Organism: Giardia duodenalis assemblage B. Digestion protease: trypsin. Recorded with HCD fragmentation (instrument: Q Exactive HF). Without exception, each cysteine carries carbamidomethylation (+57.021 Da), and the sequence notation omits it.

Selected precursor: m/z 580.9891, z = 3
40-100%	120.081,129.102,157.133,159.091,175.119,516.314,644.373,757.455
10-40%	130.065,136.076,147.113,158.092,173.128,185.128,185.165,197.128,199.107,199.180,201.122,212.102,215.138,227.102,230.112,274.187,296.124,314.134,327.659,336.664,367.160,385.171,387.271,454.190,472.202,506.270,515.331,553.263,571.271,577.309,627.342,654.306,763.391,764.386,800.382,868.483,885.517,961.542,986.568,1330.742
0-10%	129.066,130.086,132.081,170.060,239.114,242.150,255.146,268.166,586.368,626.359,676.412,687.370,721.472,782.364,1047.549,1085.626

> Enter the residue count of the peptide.
It has 16 residues.

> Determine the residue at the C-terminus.
Arginine, R.

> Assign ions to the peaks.
y1 +R 175.119, y2 +V 274.187, y3 +L 387.271, y4 +E 516.314, y5 +Q 644.373, y6 +L 757.455, y7 +Q 885.517, y8 +T 986.568, y9 +V 1085.626, y12 +SAS 1330.742, b2 +AL 185.128, y1-NH3 158.092, y5-H2O 626.359, y5-NH3 627.342, y7-NH3 868.483, a2 157.133, internal-VT-CO 173.128, internal-PE-CO 199.107, internal-VT 201.122, internal-TQ-H2O 212.102, internal-PE 227.102, internal-TQ 230.112, internal-QL 242.150, internal-PES-H2O 296.124, internal-PES 314.134, internal-PESA 385.171, internal-PESAS 472.202, internal-PESASV 571.271

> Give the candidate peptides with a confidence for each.
ALPESASVTQLQELVR - confident

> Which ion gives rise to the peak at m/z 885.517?
Peak m/z 885.517 -> y7: the last 7 residues (QLQELVR), charge 1+.

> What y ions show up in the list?
y1, y2, y3, y4, y5, y6, y7, y8, y9 and y12.

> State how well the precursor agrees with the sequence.
We calculate m/z 580.9879, so the error is +2.1 ppm.

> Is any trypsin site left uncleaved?
It has none.